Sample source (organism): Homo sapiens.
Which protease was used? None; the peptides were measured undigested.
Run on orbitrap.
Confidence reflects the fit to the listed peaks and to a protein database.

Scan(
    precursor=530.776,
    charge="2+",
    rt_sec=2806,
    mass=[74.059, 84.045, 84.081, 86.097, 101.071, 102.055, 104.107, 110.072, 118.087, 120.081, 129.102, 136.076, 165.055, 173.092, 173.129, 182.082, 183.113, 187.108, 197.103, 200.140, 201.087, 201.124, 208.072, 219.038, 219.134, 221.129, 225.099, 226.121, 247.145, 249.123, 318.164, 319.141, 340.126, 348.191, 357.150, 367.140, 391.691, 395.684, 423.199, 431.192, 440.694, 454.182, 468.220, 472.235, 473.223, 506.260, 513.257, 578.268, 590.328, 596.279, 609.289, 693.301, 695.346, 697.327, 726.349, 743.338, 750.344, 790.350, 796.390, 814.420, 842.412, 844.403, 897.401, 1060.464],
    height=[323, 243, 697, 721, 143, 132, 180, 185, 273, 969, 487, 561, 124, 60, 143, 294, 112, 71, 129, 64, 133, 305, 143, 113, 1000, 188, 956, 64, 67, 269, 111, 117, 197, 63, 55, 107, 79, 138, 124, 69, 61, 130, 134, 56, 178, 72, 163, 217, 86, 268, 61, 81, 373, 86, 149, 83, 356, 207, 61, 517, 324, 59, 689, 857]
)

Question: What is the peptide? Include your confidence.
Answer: SHDKQVFTV (confidence 99%)

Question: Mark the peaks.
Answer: 74.06 is immonium T; 84.05 is immonium Q-NH3; 84.08 is immonium K-NH3; 101.07 is immonium Q; 110.07 is immonium H; 118.09 is y1; 120.08 is immonium F; 197.10 is a2; 201.12 is y2-H2O; 219.13 is y2; 225.10 is b2; 340.13 is b3; 348.19 is y3-H2O; 468.22 is b4; 472.24 is b8++; 578.27 is b5-H2O; 596.28 is b5; 695.35 is b6; 814.42 is a7; 842.41 is b7

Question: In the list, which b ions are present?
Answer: b2, b3, b4, b5, b6, b7 and b8.

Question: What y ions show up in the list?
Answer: y1 and y2.